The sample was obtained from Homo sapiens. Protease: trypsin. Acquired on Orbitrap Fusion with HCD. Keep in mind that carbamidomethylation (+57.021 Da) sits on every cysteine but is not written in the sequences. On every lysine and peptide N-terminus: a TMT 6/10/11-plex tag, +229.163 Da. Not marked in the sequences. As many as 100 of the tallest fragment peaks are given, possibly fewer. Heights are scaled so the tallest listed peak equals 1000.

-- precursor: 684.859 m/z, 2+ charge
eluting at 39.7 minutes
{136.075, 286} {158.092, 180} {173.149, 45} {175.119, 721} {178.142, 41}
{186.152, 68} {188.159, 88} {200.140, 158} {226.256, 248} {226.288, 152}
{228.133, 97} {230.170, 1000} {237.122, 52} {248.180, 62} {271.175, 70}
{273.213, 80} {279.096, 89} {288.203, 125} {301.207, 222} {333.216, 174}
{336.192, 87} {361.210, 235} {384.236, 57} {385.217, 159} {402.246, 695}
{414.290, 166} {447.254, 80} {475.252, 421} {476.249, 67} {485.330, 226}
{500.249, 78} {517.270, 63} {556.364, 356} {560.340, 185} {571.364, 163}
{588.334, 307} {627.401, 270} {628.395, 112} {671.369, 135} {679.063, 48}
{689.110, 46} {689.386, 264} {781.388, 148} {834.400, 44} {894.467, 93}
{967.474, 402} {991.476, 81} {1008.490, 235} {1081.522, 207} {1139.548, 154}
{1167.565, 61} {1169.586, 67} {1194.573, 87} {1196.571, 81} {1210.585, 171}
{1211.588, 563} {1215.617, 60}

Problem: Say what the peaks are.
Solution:
ion	m/z
y1 +R	175.119
y2 +L	288.203
y3 +N	402.246
y4 +D	517.270
y6 +TY	781.388
y7 +I	894.467
b1 +M	361.210
b2 +N	475.252
b3 +I	588.334
b4 +T	689.386
b6 +YD	967.474
b7 +N	1081.522
y1-NH3	158.092
y2-NH3	271.175
y3-H2O	384.236
y3-NH3	385.217
y4-NH3	500.249
y8-NH3	991.476
b4-H2O	671.369
a1	333.216
a2	447.254
a3	560.340
internal NI-CO	200.140
internal NI	228.133
internal YD	279.096
immonium Y	136.075
intact tag	230.170

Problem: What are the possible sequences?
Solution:
1. MNITYDNLR (prob. 99%)

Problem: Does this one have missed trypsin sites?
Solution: There are none.